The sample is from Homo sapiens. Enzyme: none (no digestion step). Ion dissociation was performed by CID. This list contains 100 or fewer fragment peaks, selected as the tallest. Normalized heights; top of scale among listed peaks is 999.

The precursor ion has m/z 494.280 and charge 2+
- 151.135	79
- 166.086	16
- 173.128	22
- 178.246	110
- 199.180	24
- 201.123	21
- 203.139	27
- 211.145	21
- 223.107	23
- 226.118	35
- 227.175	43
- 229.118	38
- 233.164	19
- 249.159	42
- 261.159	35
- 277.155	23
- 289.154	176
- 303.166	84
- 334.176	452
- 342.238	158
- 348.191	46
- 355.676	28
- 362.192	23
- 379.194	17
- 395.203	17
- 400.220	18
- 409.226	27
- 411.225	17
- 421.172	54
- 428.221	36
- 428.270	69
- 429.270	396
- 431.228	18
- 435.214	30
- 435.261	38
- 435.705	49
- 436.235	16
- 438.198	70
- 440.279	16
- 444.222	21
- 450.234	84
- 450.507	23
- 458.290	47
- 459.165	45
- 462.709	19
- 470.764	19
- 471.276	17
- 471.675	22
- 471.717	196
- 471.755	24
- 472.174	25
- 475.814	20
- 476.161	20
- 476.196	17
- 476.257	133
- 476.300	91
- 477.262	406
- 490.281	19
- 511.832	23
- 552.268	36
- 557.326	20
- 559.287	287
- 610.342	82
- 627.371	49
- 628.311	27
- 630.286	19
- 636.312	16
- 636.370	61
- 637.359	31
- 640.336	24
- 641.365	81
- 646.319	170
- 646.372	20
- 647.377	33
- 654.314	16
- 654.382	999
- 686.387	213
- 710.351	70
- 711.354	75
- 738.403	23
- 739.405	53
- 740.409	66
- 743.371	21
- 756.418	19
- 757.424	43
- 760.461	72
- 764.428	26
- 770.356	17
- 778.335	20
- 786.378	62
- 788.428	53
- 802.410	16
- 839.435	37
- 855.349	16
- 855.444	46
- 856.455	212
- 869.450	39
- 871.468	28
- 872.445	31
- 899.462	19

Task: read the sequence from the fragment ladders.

From precursor m/z 494.280 and charge 2+, the neutral mass comes to 986.545 Da.

With water plus a proton (19.018) as the starting point, the y ladder from the C-terminus reads:
y? 342.238: +323.220 = unidentified residues
y? 429.270: +87.032 = S
y? 557.326: +128.056 = Q
y? 654.382: +97.056 = P
Taking the last y ion from MH+ leaves 333.17 = unidentified residues

b-ion ladder, read starting at the N-terminus, from a single proton (1.007):
b? 334.176: +333.169 = unidentified residues
b? 431.228: +97.052 = P
b? 559.287: +128.059 = Q
b? 646.319: +87.032 = S
b? 743.371: +97.052 = P
b? 856.455: +113.084 = L/I
MH+ minus water minus the last b ion: 113.09 = L/I

From these steps alone: [333.169]PQSPLL. Read L as L or I.

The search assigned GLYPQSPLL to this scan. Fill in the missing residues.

GLY accounts for the 333.169 gap (calc. 333.169).
Whole peptide: calculated 986.544 Da, measured 986.545.

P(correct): 0.99
Matched peaks: 342.238 [y3], 429.270 [y4], 557.326 [y5], 654.382 [y6], 334.176 [b3], 431.228 [b4], 559.287 [b5], 646.319 [b6], 743.371 [b7], 856.455 [b8], 227.175 [y2-H2O], 636.370 [y6-H2O], 637.359 [y6-NH3], 628.311 [b6-H2O], 839.435 [b8-NH3], 211.145 [int. PL], 226.118 [int. PQ], 249.159 [int. LY-CO], 277.155 [int. LY]